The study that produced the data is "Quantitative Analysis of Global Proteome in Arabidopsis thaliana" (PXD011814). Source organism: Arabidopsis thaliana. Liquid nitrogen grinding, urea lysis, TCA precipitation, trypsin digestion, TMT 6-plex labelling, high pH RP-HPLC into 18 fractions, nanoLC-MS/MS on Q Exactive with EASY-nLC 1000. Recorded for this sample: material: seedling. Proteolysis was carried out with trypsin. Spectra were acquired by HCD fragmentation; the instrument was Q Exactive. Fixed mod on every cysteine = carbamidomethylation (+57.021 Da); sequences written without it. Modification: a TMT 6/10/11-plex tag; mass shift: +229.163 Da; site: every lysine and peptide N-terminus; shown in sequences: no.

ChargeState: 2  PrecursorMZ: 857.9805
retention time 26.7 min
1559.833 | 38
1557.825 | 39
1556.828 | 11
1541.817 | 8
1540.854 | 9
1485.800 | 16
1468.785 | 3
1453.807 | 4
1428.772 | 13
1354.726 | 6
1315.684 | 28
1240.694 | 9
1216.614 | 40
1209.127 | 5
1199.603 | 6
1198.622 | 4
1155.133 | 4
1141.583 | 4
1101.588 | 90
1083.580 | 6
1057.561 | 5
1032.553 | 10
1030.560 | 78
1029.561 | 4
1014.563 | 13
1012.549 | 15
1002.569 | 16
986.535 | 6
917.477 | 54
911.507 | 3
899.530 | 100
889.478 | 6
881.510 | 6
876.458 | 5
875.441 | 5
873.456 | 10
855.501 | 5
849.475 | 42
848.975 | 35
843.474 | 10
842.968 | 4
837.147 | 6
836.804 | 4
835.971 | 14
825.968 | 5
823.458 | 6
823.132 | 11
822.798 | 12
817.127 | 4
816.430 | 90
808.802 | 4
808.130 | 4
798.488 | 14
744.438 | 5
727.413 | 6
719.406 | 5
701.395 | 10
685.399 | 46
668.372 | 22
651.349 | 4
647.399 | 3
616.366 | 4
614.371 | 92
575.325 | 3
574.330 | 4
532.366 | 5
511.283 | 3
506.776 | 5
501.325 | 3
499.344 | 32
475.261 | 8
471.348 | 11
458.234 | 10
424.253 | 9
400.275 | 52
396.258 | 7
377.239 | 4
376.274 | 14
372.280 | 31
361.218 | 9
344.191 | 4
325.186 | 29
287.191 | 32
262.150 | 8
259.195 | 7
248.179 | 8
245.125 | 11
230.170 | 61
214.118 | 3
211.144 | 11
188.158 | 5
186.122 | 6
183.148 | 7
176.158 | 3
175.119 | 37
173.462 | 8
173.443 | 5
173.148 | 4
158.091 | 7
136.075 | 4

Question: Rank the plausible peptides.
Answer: GLVDSDTLPLNVSR 0.99

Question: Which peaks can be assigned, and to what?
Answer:
mz,ion
158.09,y(1)-NH3
175.12,y(1)
183.15,int LP-CO
186.12,int NV-CO
211.14,int LP
214.12,int NV
230.17,cleaved tag
245.13,y(2)-NH3
259.20,a(1)
262.15,y(2)
287.19,b(1)
325.19,int PLN
344.19,y(3)-NH3
361.22,y(3)
372.28,a(2)
400.28,b(2)
424.25,int PLNV
458.23,y(4)-NH3
471.35,a(3)
475.26,y(4)
499.34,b(3)
614.37,b(4)
668.37,y(6)-NH3
685.40,y(6)
701.40,b(5)
798.49,y(7)
816.43,b(6)
848.98,parent-H2O²⁺
849.48,parent-H2O²⁺ iso1
889.48,a(7)
899.53,y(8)
917.48,b(7)
1002.57,a(8)
1012.55,b(8)-H2O
1014.56,y(9)
1030.56,b(8)
1083.58,y(10)-H2O
1101.59,y(10)
1216.61,y(11)
1240.69,b(10)
1315.68,y(12)
1428.77,y(13)
1453.81,b(12)
1540.85,b(13)

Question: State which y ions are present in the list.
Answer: y1, y2, y3, y4, y6, y7, y8, y9, y10, y11, y12 and y13.

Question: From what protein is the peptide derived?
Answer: Endoplasmin homolog (HSP90-7, Q9STX5), residues 442 to 455; it is shared, with other genes numbering 3.

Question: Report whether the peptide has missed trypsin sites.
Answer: No missed sites.

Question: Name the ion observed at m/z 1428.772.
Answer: Ion y(13) is the peak at m/z 1428.772: the last 13 residues (LVDSDTLPLNVSR), charge 1+.